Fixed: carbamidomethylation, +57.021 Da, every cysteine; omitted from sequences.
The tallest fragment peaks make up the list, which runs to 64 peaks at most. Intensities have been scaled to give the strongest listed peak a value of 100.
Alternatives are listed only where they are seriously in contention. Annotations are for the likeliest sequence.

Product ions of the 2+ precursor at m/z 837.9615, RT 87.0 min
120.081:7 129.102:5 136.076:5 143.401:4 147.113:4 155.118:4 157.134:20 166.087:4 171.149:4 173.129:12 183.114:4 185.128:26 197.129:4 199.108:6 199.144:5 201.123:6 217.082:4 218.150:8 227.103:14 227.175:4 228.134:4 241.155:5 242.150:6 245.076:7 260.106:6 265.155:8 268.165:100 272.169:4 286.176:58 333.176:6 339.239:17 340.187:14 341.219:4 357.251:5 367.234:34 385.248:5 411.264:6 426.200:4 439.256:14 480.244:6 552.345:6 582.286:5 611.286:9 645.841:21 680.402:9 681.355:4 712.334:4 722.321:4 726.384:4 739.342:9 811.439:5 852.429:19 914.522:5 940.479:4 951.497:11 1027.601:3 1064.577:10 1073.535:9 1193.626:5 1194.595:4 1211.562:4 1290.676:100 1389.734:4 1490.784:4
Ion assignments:
- y1, 147.113
- y2, 218.150
- y3, 333.176
- y4, 480.244
- y5, 611.286
- y6, 739.342
- y7, 852.429
- y8, 951.497
- y9, 1064.577
- y10, 1193.626
- y11, 1290.676
- y11(2+), 645.841
- y12, 1389.734
- y13, 1490.784
- b2, 185.128
- b3, 286.176
- b4, 385.248
- y1-H2O, 129.102
- y2-NH3, 201.123
- y6-NH3, 722.321
- b3-H2O, 268.165
- b4-H2O, 367.234
- a2, 157.134
- a4, 357.251
- int. VP, 197.129
- int. PE-CO, 199.108
- int. PE, 227.103
- int. LQ, 242.150
- int. QM, 260.106
- int. PEL, 340.187
- int. VLQ, 341.219
- int. VPEL, 439.256
- int. PELVLQ, 680.402
- imm F, 120.081
Ranking: {"ALTVPELVLQMFDAK": "99%"}
Formula: C77H127N17O22S
Monoisotopic mass: 1673.9062 Da
Share of listed intensity explained: 78%
Backbone bonds with an ion: 13 of 14
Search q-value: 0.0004
Protein match: Tubulin beta chain (PSYICH_LOCUS1934, A0A9P0G891)
Residues: 283-297
Species: Psylliodes chrysocephalus
Neutral mass: 1673.908 Da

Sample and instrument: Origin (species): Psylliodes chrysocephalus. Recorded for this sample: material: whole body, adult females (pool of 4). The digest was prepared with trypsin. MS2 spectra: HCD, acquired on Q Exactive.